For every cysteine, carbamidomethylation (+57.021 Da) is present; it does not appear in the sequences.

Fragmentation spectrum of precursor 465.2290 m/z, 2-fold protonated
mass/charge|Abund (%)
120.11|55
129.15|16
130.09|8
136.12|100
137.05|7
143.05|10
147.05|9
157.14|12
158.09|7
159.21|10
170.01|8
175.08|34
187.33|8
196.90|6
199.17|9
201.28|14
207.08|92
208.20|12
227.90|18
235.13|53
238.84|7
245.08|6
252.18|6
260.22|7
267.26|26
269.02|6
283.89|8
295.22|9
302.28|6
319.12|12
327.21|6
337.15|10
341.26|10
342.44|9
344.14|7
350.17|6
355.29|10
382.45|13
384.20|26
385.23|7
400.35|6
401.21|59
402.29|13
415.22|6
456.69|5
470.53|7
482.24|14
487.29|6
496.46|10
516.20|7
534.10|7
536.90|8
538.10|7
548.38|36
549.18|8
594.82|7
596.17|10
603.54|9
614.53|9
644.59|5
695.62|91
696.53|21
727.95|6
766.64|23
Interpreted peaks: Imm-F = 120.11, y1-H2O = 157.14, y1 = 175.08, a2 = 207.08, b2 = 235.13, b3 = 382.45, y3 = 401.21, y3 M+1 = 402.29, y4 = 548.38, y5 = 695.62, y5 M+1 = 696.53, y6 = 766.64
Assignment: YAFFPER
Reliability: very strong, 99%
Modifications: none; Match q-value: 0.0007; Observed mass: 928.443 Da; Stretches of unproven order: P5-E6

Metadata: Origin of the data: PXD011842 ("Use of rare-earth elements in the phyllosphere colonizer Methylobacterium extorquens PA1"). Sample species: Methylorubrum extorquens PA1. The sample: strain: PA1; material: bacterial cells. The protein sample was treated with trypsin for digestion. Instrument = Orbitrap Fusion; fragmentation = HCD. Low-resolution MS/MS; allow 0.5 m/z on fragment masses.